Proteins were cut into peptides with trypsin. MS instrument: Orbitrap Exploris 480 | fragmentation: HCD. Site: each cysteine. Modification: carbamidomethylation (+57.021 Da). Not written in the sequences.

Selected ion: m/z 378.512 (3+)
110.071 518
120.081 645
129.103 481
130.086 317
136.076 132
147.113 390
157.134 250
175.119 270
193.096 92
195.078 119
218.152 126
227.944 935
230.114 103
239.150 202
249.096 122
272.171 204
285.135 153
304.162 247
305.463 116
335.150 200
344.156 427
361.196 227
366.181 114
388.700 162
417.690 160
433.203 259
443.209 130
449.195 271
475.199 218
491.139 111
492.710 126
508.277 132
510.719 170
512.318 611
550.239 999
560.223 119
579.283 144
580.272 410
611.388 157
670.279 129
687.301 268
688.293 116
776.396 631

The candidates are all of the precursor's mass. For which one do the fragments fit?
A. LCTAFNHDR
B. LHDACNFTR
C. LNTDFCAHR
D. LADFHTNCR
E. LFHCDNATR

Option D. Compare the matched b and y ions: 2 for A, 3 for B, 2 for C, 9 for D and 2 for E.

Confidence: very strong, 99%
Annotated peaks: 175.119 = y1, 335.150 = y2, 449.195 = y3, 550.239 = y4, 687.301 = y5, 344.156 = y5++, 417.690 = y6++, 475.199 = y7++, 510.719 = y8++, 670.279 = y5-NH3, 157.134 = a2, 110.071 = imm. H, 120.081 = imm. F